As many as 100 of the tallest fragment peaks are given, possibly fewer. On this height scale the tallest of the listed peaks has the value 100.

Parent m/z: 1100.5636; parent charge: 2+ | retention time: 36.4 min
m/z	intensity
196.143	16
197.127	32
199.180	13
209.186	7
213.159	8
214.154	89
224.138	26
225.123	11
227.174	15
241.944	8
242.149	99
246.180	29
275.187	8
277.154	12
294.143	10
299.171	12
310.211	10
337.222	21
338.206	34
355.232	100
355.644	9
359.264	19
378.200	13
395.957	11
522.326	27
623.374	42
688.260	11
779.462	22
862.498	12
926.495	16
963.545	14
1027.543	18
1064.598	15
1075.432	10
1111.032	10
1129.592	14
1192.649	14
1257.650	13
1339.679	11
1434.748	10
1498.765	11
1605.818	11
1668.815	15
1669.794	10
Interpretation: QLILGNGTM[+15.9949]QTTM[+15.9949]GVTYLVK, strong, 90%
Chemical formula: C95H162N24O31S2
Calculated monoisotopic mass: 2199.1279 Da
Precursor error: -6.9 ppm
Source protein: Hypothetical lipoprotein (Fjoh_2276, A5FHL8)
Protein positions: 120-139
Taxon: Flavobacterium johnsoniae
Neutral mass: 2199.113 Da
Ion assignments:
199.180: int. LI-CO
213.159: int. LV
214.154: a2+
224.138: b2-H2O+
225.123: b2-NH3+
227.174: int. LI
242.149: b2+
246.180: y2+
277.154: int. YL
337.222: b3-H2O+
338.206: b3-NH3+
355.232: b3+
359.264: y3+
378.200: int. TYL
522.326: y4+
623.374: y5+
779.462: y7+
862.498: y8-CH4SO+
926.495: y8+
963.545: y9-CH4SO+
1027.543: y9+
1064.598: y10-CH4SO+
1192.649: y11-CH4SO+
1339.679: y12-CH4SO+
1668.815: y16-CH4SO+

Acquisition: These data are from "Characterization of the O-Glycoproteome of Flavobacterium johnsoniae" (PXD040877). The specimen is from Flavobacterium johnsoniae UW101. The enzyme used for digestion was trypsin. MS/MS acquired on Orbitrap Fusion Lumos.